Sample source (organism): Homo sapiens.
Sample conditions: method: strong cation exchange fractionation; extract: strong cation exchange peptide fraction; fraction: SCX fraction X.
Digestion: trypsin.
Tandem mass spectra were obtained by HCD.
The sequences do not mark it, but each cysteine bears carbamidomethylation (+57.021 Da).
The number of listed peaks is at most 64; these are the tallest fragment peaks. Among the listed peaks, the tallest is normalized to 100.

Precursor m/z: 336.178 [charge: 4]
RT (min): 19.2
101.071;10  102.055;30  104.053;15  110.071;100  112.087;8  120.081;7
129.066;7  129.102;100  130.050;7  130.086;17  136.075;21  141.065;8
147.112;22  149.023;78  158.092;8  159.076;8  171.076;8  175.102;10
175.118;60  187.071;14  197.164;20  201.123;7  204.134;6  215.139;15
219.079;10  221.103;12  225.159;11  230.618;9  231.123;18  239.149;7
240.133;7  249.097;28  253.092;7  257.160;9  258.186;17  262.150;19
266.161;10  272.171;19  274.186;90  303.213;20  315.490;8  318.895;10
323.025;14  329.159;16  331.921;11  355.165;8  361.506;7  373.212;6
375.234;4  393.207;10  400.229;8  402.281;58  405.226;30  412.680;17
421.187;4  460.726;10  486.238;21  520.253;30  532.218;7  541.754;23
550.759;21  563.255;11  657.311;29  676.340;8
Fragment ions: 110.07 -> imm(H) | 274.19 -> y(2) | 175.12 -> y(1) | 520.25 -> y(4) | 102.06 -> imm(E) | 405.23 -> y(3) | 657.31 -> y(5) | 541.75 -> y(9)-H2O++ | 486.24 -> y(8)++ | 550.76 -> y(9)++ | 329.16 -> y(5)++ | 104.05 -> imm(M) | 225.16 -> b(2)-NH3 | 331.92 -> p-NH3++++ | 460.73 -> b(8)-NH3++ | 393.21 -> y(6)++ | 257.16 -> y(2)-NH3 | 112.09 -> imm(R-NH3) | 158.09 -> y(1)-NH3
Candidate sequences:
- KIEGEKHDMVR: 0.99
Modifications: none
Measured neutral mass: 1340.683 Da